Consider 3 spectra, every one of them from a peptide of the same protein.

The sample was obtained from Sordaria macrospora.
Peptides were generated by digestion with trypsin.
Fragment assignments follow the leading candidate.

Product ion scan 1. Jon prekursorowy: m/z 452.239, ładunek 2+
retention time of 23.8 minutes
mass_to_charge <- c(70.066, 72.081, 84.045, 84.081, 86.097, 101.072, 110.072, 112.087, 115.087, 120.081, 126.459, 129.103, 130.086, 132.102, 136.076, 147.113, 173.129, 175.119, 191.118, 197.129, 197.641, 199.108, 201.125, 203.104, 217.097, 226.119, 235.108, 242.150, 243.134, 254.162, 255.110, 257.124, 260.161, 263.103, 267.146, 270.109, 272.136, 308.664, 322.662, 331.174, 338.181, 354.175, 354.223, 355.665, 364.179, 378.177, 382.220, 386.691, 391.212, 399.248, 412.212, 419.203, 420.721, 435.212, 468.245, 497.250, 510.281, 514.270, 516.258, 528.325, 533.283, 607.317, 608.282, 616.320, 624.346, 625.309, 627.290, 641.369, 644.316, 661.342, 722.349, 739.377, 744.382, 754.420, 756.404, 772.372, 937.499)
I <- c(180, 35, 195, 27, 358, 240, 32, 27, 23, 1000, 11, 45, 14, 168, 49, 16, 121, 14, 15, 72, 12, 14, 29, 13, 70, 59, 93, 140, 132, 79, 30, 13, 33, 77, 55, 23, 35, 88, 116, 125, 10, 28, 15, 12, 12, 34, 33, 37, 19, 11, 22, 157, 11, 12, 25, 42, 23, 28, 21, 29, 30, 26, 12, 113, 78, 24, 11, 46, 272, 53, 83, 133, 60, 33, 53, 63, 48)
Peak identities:
y1: 132.102
y2: 260.161
y5: 641.369
y6: 756.404
b2: 263.103
b3: 419.203
b4: 516.258
b5: 644.316
b5^2: 322.662
b6: 772.372
b6^2: 386.691
y2-18: 242.150
y2-17: 243.134
y4-17: 468.245
y5-17: 624.346
y6-17: 739.377
b5-17: 627.290
b6-17^2: 378.177
a2: 235.108
a3: 391.212
a5: 616.320
a6: 744.382
internal PQ: 226.119
internal RP: 254.162
internal QQ: 257.124
internal DR: 272.136
internal RPQ: 382.220
internal DRPQ: 497.250
internal RPQQ: 510.281
Imm-P: 70.066
Imm-Q-17: 84.045
Imm-L/I: 86.097
Imm-Q: 101.072
Imm-R-17: 112.087
Imm-F: 120.081
Proposed sequence: FDRPQQL
Assignment confidence: high

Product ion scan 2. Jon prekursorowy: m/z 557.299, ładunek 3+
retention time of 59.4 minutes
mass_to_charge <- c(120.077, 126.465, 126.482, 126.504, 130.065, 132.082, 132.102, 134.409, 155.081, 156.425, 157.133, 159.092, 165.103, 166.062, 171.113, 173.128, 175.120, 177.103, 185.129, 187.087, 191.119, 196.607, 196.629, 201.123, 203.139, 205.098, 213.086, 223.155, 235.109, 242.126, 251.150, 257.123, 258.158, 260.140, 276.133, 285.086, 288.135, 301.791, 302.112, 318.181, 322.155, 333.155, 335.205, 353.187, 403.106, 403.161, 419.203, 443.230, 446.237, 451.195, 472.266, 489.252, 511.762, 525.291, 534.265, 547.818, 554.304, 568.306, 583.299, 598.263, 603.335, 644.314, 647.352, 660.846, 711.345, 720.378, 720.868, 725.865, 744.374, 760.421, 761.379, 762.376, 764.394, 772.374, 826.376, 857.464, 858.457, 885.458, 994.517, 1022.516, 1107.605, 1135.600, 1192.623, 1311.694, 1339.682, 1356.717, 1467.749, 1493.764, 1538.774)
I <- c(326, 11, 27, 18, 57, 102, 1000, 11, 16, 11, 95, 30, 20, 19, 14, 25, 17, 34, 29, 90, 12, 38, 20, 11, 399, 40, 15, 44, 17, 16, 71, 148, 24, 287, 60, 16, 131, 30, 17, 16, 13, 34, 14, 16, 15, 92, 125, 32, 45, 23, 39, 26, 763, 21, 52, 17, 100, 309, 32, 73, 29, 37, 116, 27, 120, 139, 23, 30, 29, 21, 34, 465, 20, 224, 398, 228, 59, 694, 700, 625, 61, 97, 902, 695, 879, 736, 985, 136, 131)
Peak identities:
y1: 132.102
y2: 203.139
b3: 419.203
b5: 644.314
b6: 772.374
b7: 885.458
b7^2: 443.230
b8: 1022.516
b8^2: 511.762
b9: 1135.600
b9^2: 568.306
b10: 1192.623
b11: 1339.682
b12: 1467.749
b13: 1538.774
y2-18: 185.129
b12-17^2: 725.865
b13-17^2: 761.379
a2: 235.109
a6: 744.374
a7: 857.464
a8: 994.517
a9: 1107.605
a11: 1311.694
internal IG: 171.113
internal GF-28: 177.103
internal GF: 205.098
internal LH-28: 223.155
internal LH: 251.150
internal QQ: 257.123
internal FQ: 276.133
internal IGF: 318.181
internal GFQ: 333.155
internal IGFQ: 446.237
Proposed sequence: FDRPQQLHIGFQAL
Assignment confidence: high

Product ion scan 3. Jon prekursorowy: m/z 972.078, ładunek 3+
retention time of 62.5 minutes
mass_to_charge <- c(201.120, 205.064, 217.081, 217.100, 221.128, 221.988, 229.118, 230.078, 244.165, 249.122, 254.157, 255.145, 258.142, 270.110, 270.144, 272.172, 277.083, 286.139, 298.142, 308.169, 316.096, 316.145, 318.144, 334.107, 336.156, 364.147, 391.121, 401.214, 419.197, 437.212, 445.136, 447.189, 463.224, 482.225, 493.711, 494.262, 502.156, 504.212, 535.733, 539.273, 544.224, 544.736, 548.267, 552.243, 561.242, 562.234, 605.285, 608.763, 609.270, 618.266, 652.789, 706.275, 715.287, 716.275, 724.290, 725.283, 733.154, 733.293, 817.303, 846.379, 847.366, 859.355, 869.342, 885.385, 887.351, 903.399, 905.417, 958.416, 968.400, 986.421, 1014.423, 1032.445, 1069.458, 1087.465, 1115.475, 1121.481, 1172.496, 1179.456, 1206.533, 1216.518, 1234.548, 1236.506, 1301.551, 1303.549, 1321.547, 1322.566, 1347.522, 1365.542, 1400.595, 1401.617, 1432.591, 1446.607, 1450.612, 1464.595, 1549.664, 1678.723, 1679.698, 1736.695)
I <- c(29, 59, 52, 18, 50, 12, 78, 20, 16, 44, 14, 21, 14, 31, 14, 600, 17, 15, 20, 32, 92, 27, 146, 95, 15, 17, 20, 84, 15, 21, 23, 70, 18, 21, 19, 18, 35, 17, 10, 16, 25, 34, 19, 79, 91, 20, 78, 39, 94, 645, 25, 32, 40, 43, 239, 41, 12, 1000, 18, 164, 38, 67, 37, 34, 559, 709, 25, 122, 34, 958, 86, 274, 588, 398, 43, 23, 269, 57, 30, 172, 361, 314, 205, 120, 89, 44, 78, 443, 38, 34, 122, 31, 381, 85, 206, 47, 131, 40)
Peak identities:
y2: 272.172
y3: 401.214
y4: 561.242
y5: 618.266
y6: 733.293
y7: 846.379
y8: 903.399
y9: 1032.445
y10: 1179.456
y11: 1236.506
y12: 1365.542
y13: 1464.595
y18^2: 1014.423
b3: 308.169
b4: 437.212
b5: 552.243
b6: 609.270
b7: 724.290
b8: 887.351
b9: 986.421
b9^2: 493.711
b10: 1087.465
b11: 1234.548
b12: 1321.547
b13: 1450.612
b14: 1549.664
b15: 1678.723
y2-17: 255.145
y4-17: 544.224
y6-18: 715.287
y6-17: 716.275
y8-18: 885.385
y10-64: 1115.475
y11-64: 1172.496
y12-18: 1347.522
y13-18: 1446.607
b4-18: 419.197
b7-18: 706.275
b8-18: 869.342
b9-18: 968.400
b10-18: 1069.458
b11-18: 1216.518
b11-18^2: 608.763
b12-18: 1303.549
b13-18: 1432.591
b16-18^2: 859.355
internal GM[Oxidation]: 205.064
internal SE: 217.081
internal TF-28: 221.128
internal EV: 229.118
internal TF: 249.122
internal M[Oxidation]E: 277.083
internal VEG: 286.139
internal EGM[Oxidation]-18: 316.096
internal TFS-18: 318.144
internal EGM[Oxidation]: 334.107
internal TFS: 336.156
internal FSE: 364.147
internal M[Oxidation]EGL: 447.189
Proposed sequence: HGLEDGDYVTFSEVEGM[Oxidation]EGLN[Deamidated]GC[Carbamidomethyl]EPR
Assignment confidence: high

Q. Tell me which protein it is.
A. Ubiquitin-activating enzyme E1 1 (SMACR_01774, A0A8S9A3E3).

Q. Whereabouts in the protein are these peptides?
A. HGLEDGDYVTFSEVEGMEGLNGCEPR (219-244), FDRPQQL (302-308), FDRPQQLHIGFQAL (302-315).

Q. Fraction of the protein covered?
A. Sequence coverage is 4% (40 of 1035 residues).